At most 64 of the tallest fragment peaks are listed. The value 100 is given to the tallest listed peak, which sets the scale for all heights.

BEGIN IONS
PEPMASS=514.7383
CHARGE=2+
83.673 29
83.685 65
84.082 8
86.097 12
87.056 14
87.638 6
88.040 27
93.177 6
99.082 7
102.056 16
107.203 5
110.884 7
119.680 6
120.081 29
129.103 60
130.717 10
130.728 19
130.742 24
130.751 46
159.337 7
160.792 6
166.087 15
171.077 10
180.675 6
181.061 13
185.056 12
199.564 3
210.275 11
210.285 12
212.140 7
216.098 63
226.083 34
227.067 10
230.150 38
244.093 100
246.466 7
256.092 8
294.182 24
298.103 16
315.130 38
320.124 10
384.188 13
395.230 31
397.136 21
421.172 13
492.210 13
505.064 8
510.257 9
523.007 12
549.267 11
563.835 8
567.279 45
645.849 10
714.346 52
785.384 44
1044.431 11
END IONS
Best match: NEAFGDTKF, 99%
Elemental formula: C46H65N11O16
Precursor mass error: +0.9 ppm
Share of listed intensity explained: 58%
Backbone bonds with an ion: 7 of 8
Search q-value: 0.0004
Protein: Transcription intermediary factor 1-beta (TRIM28, Q13263)
Protein positions: 797-805
Species: Homo sapiens
Neutral mass: 1027.462 Da
Annotated peaks: b2 = 244.093, a2 = 216.098, y6 = 714.346, y5 = 567.279, y7 = 785.384, b3 = 315.130, int(TK) = 230.150, b2-H2O = 226.083, y3 = 395.230, F immonium = 120.081, D immonium = 88.040, y2 = 294.182, E immonium = 102.056, b3-NH3 = 298.103, y1 = 166.087, a1 = 87.056, int(FGDT) = 421.172, y7-H2O(2+) = 384.188, y5-H2O = 549.267, b2-NH3 = 227.067, int(FGD) = 320.124, y4 = 510.257, K-NH3 immonium = 84.082, int(TK-H2O) = 212.140

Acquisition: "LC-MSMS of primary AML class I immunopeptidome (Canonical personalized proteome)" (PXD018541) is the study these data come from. The sample analysed here came from Homo sapiens. Conditions of this sample: material: xenograft tumor from NSG mouse; clinical group: acute myeloid leukemia; extract: MHC class I peptides. Keep in mind that nobody digested this sample with a protease before measuring it. MS/MS acquired on Q Exactive HF.